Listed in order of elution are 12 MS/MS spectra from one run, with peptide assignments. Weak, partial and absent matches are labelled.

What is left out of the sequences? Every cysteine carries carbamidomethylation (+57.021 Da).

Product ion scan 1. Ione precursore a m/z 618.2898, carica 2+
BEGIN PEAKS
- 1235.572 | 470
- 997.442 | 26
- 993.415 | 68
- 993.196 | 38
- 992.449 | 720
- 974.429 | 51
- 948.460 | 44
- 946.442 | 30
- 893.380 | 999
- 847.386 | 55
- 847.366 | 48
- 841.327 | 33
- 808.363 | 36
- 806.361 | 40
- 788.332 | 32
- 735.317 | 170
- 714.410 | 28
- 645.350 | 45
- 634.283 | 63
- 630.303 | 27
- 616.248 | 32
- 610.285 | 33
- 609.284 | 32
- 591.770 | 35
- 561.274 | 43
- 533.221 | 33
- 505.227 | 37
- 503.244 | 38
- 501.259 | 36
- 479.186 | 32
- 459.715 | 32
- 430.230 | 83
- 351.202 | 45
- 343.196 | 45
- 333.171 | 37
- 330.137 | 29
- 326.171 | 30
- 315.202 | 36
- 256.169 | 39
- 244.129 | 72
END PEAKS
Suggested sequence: DKVSATES[Formyl]GGEK
Confidence: 0.70
Not ruled out: DKVSAT[Formyl]ESGGEK [0.15]
The fragments leave the site open.
Protein's organism: Mus musculus
Ion assignments for the leading candidate:
244.129 → b2
315.202 → a3
326.171 → b3-NH3
333.171 → y3
343.196 → b3
430.230 → b4
501.259 → b5
505.227 → y5
609.284 → precursor-H2O²⁺
616.248 → y6-H2O
735.317 → y7
788.332 → y8-H2O
806.361 → y8
893.380 → y9
974.429 → y10-H2O
992.449 → y10
1235.572 → precursor

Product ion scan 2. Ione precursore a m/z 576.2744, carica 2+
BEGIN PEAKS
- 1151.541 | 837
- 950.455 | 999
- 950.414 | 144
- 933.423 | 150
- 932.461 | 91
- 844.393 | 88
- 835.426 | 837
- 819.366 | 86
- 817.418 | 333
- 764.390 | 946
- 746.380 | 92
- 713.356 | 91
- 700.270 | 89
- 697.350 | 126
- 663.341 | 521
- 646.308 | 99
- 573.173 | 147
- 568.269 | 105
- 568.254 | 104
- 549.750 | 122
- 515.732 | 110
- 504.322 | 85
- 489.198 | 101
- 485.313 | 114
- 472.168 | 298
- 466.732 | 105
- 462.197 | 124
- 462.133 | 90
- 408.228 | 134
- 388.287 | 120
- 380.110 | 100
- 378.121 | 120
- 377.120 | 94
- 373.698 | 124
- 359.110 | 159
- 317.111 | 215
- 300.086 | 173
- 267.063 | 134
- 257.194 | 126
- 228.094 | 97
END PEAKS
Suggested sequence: SNDATCDIKK
Confidence: 0.99
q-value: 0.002
Protein's organism: Mus musculus
Specificity: one end was not made by the enzyme
Residues whose order the peaks leave open: S1-N2, C6-D7, I8-K10
Ion assignments:
257.194 → y2-H2O
300.086 → b3-NH3
317.111 → b3
373.698 → y6-H2O²⁺
388.287 → y3
466.732 → y8-H2O²⁺
472.168 → b5-NH3
485.313 → y4-H2O
489.198 → b5
646.308 → y5-NH3
663.341 → y5
746.380 → y6-H2O
764.390 → y6
817.418 → y7-H2O
835.426 → y7
932.461 → y8-H2O
933.423 → y8-NH3
950.455 → y8

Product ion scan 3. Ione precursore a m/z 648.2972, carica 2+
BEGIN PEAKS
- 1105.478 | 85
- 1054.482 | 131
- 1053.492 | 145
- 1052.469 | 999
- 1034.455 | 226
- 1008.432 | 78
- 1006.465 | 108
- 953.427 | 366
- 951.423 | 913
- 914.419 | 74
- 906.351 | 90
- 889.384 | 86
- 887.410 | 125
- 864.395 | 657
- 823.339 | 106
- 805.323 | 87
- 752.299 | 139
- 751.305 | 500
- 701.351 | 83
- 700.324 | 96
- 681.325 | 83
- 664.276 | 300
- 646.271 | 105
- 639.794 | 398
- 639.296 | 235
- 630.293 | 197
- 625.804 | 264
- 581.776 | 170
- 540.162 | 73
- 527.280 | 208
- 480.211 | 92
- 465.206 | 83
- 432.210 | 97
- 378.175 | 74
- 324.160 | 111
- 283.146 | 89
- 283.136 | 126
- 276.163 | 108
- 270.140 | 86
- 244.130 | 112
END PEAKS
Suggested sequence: DKTSISESGS[Formyl]EK
Confidence: 0.25
Not ruled out: DKTSISES[Formyl]GSEK [0.15]
The fragments leave the site open.
Ion assignments for the leading candidate:
244.130 → b2
432.210 → b4
527.280 → b5-H2O
581.776 → y11-H2O²⁺
639.296 → precursor-H2O²⁺
639.794 → precursor-NH3²⁺
646.271 → y6-H2O
664.276 → y6
751.305 → y7
864.395 → y8
887.410 → b9-H2O
951.423 → y9
1034.455 → y10-H2O
1052.469 → y10

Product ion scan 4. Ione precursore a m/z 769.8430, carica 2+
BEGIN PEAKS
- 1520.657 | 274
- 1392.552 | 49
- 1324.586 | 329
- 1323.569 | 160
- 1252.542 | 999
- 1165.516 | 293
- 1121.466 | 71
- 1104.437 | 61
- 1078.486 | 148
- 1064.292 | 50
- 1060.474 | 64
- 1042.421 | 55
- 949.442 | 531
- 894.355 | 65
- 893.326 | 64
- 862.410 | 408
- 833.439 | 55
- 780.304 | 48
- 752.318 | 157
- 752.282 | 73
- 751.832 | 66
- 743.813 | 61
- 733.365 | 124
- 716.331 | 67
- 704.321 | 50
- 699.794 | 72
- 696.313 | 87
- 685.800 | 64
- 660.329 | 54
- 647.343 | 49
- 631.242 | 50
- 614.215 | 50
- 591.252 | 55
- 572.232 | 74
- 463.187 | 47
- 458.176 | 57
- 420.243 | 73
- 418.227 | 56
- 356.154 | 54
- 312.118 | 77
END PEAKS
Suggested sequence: NTASSESESDLGVN[Deamidated]K
Confidence: 0.95
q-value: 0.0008
Protein's organism: Mus musculus
Residues whose order the peaks leave open: N1-T2, D10-L11, G12-N14
Ion assignments:
356.154 → b4-H2O
418.227 → y4
572.232 → b6-H2O
716.331 → y7-NH3
733.365 → y7
862.410 → y8
893.326 → b9
949.442 → y9
1060.474 → y10-H2O
1078.486 → y10
1104.437 → b11-NH3
1121.466 → b11
1165.516 → y11
1252.542 → y12
1323.569 → y13
1392.552 → b14

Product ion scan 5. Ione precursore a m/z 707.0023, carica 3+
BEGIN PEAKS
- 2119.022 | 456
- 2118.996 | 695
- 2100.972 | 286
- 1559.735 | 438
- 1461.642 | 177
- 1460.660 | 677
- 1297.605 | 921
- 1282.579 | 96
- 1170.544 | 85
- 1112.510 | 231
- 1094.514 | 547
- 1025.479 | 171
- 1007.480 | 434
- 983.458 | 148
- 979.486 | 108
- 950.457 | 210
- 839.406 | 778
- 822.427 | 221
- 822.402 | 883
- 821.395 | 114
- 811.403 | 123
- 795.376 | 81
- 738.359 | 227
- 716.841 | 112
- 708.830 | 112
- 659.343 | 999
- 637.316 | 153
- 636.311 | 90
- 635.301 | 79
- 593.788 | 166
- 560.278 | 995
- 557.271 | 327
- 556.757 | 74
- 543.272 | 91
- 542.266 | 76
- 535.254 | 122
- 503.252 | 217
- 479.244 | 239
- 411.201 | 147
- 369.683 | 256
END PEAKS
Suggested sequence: RNAHSATTWSGQYVGGAEAR
Confidence: 0.99
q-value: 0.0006
Protein's organism: Streptomyces avidinii
Specificity: one end was not made by the enzyme
Residues whose order the peaks leave open: R1-H4, S5-A6, G16-R20
Ion assignments:
369.683 → b7²⁺
411.201 → b8-H2O²⁺
479.244 → b4
503.252 → y5
542.266 → y6-H2O
556.757 → b10²⁺
560.278 → y6
637.316 → b6
659.343 → y7
738.359 → b7
821.395 → b8-H2O
822.402 → y8
839.406 → b8
950.457 → y9
1007.480 → y10
1025.479 → b9
1094.514 → y11
1112.510 → b10
1297.605 → b12
1460.660 → b13
1559.735 → b14
2118.996 → precursor

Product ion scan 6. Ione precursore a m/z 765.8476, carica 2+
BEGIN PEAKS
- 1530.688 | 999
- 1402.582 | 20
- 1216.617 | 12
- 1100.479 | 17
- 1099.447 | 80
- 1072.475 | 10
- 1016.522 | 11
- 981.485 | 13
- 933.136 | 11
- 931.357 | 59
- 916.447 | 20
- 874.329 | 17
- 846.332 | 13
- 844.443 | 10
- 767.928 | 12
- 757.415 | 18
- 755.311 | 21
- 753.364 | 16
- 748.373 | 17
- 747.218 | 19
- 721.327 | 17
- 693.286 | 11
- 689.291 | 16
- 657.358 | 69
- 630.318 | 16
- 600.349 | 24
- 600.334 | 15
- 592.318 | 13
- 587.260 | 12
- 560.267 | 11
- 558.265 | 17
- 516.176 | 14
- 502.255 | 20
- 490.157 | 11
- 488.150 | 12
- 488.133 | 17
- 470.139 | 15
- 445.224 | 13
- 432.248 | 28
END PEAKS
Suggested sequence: M[Oxidation]AD[Dehydrated]EAVCVGPAPTSK
Confidence: 0.25
Not ruled out: M[Oxidation]ADE[Dehydrated]AVCVGPAPTSK [0.15]
The fragments leave the site open.
Ion assignments for the leading candidate:
432.248 → y4
516.176 → b5
600.334 → y6
657.358 → y7
874.329 → b8
916.447 → y9
931.357 → b9
1099.447 → b11
1530.688 → precursor

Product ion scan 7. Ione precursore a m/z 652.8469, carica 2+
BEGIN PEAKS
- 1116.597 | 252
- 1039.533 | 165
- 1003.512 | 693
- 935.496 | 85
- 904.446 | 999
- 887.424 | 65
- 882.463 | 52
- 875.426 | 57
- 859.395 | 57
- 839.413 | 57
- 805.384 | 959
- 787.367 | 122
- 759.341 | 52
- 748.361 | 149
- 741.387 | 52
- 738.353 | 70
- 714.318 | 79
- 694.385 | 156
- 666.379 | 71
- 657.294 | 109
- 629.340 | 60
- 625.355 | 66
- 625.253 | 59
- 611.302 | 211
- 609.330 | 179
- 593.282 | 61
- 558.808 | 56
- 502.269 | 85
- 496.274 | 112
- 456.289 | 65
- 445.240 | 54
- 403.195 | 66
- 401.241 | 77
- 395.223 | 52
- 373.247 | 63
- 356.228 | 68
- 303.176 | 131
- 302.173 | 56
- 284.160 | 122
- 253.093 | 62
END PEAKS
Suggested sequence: STLVRHDTFTK
Confidence: 0.75
Ion assignments:
253.093 → internal HD
284.160 → b3-H2O
302.173 → b3
395.223 → y3
401.241 → b4
496.274 → y4
502.269 → y8²⁺
558.808 → y9²⁺
593.282 → y5-H2O
609.330 → y10²⁺
611.302 → y5
694.385 → b6
748.361 → y6
887.424 → y7-NH3
904.446 → y7
1003.512 → y8
1039.533 → b9-H2O
1116.597 → y9

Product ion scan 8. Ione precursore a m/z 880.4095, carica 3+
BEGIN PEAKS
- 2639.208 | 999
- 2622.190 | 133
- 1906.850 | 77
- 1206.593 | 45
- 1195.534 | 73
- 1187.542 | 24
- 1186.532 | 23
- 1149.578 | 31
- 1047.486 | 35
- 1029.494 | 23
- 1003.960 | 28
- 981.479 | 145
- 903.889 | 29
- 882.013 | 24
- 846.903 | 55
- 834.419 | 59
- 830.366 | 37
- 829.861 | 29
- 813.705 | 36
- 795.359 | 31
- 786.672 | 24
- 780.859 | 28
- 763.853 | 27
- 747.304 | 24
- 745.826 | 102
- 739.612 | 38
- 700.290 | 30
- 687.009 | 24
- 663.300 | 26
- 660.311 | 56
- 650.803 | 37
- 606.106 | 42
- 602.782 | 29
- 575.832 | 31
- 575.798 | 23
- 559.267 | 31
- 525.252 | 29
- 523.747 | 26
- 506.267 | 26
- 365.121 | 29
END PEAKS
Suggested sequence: LHDEDHTVVASNN[Deamidated]GPAFTVEVDGSK
Confidence: 0.80
Not ruled out: LHDEDHTVVASN[Deamidated]NGPAFTVEVDGSK [0.10]
The fragments leave the site open.
Protein's organism: Mus musculus
Ion assignments for the leading candidate:
523.747 → b9²⁺
559.267 → b10²⁺
602.782 → b11²⁺
650.803 → b12-H2O²⁺
745.826 → b14²⁺
747.304 → b6
829.861 → b16²⁺
830.366 → b16²⁺ 13C
834.419 → y8
846.903 → y17²⁺
981.479 → y9
1149.578 → y11
1186.532 → b11-H2O
1187.542 → b11-H2O 13C
1206.593 → y12
1906.850 → b18
2639.208 → precursor

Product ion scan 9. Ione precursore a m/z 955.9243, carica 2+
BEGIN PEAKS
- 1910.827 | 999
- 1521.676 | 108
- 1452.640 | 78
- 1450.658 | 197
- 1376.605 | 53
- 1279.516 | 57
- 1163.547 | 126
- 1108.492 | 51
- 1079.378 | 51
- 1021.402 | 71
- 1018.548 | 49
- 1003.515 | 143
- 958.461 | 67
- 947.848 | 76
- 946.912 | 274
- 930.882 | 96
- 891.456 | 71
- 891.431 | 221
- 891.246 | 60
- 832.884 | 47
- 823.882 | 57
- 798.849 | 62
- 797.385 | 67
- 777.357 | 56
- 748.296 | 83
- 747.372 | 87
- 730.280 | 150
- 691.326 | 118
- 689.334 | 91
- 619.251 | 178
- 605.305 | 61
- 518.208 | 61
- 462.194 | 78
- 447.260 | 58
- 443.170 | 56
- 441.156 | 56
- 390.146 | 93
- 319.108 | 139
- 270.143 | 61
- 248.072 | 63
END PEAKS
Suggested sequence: SCAAAGTECLIS[Formyl]GWGNTK
Confidence: 0.85
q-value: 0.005
Protein's organism: Sus scrofa
Residues whose order the peaks leave open: S1-C2, S12-G13, W14-K18
Ion assignments:
248.072 → b2
319.108 → b3
390.146 → b4
443.170 → b5-H2O
518.208 → b6
605.305 → y5
619.251 → b7
730.280 → b8-H2O
748.296 → b8
777.357 → y7
823.882 → y16-NH3²⁺
946.912 → precursor-H2O²⁺
1003.515 → y9
1021.402 → b10
1163.547 → y10
1376.605 → y12-NH3
1450.658 → y13
1521.676 → y14

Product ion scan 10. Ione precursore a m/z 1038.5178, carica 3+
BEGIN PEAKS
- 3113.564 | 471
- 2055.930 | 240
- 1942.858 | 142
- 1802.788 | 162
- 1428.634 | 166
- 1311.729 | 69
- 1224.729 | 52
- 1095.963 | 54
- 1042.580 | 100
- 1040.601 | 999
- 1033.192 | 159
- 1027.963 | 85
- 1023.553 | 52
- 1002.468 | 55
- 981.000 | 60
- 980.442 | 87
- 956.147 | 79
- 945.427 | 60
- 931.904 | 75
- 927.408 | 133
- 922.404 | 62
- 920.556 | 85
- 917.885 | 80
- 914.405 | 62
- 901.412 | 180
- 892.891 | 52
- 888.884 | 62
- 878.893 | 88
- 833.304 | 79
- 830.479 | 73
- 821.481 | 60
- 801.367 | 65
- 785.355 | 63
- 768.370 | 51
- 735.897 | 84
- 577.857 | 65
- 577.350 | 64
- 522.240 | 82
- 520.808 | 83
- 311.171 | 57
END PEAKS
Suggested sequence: EVESVTPEHCIFASN[Deamidated]TSALPINQIAAVSK
Confidence: 0.45
Not ruled out: EVESVTPEHCIFASNTSALPINQIAAVSK as its M+1 isotope [0.10]
The extra dalton could be deamidation or an isotope peak.
Ion assignments for the leading candidate:
520.808 → y10²⁺
577.350 → y11²⁺
830.479 → y8
892.891 → b16-H2O²⁺
945.427 → b17²⁺
1040.601 → y10
1224.729 → y12
1428.634 → b12
1802.788 → b16
1942.858 → b18-H2O
2055.930 → b19-H2O

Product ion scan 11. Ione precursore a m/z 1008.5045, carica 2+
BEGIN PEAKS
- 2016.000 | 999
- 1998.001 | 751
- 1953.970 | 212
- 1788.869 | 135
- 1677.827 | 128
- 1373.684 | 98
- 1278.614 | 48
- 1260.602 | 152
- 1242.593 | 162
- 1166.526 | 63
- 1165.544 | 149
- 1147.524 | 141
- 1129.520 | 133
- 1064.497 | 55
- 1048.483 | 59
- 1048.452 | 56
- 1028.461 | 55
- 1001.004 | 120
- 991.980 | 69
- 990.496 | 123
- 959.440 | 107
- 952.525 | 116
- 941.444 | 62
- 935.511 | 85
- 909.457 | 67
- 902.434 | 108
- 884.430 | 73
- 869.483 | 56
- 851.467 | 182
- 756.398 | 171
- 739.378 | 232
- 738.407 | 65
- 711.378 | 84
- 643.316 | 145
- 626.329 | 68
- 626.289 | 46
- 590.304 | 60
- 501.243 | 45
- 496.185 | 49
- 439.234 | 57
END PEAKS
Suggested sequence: INTQWLLTSGT[Dehydrated]TEANAWK
Confidence: 0.15
Not ruled out: INTQWLLTSGTT[Dehydrated]EANAWK [0.15]; INTQWLLTSGTTE[Dehydrated]ANAWK [0.10]
The fragments leave the site open.
Ion assignments for the leading candidate:
439.234 → b4-H2O
501.243 → y4-NH3
626.289 → b5-NH3
643.316 → b5
738.407 → b6-H2O
739.378 → b6-NH3
756.398 → b6
851.467 → b7-H2O
869.483 → b7
884.430 → y8-H2O
902.434 → y8
941.444 → y9-H2O
952.525 → b8-H2O
959.440 → y9
1028.461 → y10-H2O
1129.520 → y11-H2O
1147.524 → y11
1242.593 → y12-H2O
1260.602 → y12
1373.684 → y13
1788.869 → y16
2016.000 → precursor

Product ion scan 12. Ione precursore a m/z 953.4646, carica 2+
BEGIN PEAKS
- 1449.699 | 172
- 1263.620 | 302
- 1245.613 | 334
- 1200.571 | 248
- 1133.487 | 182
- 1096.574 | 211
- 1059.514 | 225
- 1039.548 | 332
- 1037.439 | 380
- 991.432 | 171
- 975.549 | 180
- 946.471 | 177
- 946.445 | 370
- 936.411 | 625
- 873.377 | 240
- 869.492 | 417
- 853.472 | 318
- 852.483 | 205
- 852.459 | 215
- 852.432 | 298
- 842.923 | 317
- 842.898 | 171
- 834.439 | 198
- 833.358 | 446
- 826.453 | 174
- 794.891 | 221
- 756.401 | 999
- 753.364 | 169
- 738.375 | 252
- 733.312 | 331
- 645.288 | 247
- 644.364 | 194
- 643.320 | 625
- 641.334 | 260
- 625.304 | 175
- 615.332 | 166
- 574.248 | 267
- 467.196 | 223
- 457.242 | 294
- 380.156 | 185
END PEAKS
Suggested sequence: INTQWLLTSGTTEANAW
Confidence: 0.90
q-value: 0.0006
Protein's organism: Streptomyces avidinii
Specificity: one end was not made by the enzyme
Residues whose order the peaks leave open: I1-Q4, S9-W17
Ion assignments:
457.242 → b4
625.304 → b5-H2O
643.320 → b5
756.401 → b6
852.459 → b7-NH3
869.492 → b7
936.411 → y9
1037.439 → y10
1039.548 → b9-H2O
1096.574 → b10-H2O
1245.613 → y12-H2O
1263.620 → y12
1449.699 → y13

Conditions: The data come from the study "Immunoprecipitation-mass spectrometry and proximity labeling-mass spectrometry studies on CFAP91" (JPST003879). The sample was obtained from Mus musculus. The study asks which proteins interact with or lie close to the radial spoke 3 protein CFAP91 in mouse testis and sperm. Testis lysates from wild-type mice and from Cfap91 knockout mice rescued with a CFAP91-BioID2-3xFLAG transgene were immunoprecipitated with anti-FLAG. Sperm from the same genotypes were biotin-labelled and streptavidin pull-downs were analysed by LC-MS/MS. Sample details: method: nanoLC-MS/MS, timsTOF Pro. Protease: trypsin.